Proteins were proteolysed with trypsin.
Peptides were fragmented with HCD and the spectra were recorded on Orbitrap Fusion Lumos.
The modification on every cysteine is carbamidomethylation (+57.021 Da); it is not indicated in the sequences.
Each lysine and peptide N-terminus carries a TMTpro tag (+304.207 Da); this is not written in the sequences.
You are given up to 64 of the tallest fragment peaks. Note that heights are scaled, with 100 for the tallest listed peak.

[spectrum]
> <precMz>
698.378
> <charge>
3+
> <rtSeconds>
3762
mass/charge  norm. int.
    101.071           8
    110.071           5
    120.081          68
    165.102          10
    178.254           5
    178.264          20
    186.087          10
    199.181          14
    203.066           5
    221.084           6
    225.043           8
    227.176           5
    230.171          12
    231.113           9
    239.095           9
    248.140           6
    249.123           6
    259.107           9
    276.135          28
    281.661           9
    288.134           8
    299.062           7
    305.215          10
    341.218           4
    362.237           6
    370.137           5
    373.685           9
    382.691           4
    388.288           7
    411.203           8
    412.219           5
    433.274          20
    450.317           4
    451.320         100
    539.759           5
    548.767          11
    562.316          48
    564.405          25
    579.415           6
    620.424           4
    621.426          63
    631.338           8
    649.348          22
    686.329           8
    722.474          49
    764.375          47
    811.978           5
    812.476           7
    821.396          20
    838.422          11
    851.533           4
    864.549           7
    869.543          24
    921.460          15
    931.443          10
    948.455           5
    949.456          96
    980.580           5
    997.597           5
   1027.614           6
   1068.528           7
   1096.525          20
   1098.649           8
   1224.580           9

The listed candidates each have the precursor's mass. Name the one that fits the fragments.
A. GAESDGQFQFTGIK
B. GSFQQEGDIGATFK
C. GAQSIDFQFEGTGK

A, i.e. GAESDGQFQFTGIK. Tally of matched b and y ions: 15 for A, 2 for B and 3 for C.

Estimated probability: 0.99
Identified fragments:
451.320: y1 +K
564.405: y2 +I
621.426: y3 +G
722.474: y4 +T
869.543: y5 +F
997.597: y6 +Q
362.237: b1 +G
433.274: b2 +A
562.316: b3 +E
649.348: b4 +S
764.375: b5 +D
821.396: b6 +G
949.456: b7 +Q
1096.525: b8 +F
1224.580: b9 +Q
851.533: y5-H2O
980.580: y6-NH3
631.338: b4-H2O
931.443: b7-H2O
921.460: a7
1068.528: a8
186.087: GQ internal
203.066: SD internal
231.113: FT-H2O internal
248.140: QF-CO internal
249.123: FT internal
276.135: QF internal
101.071: imm(Q)
120.081: imm(F)
305.215: cleaved tag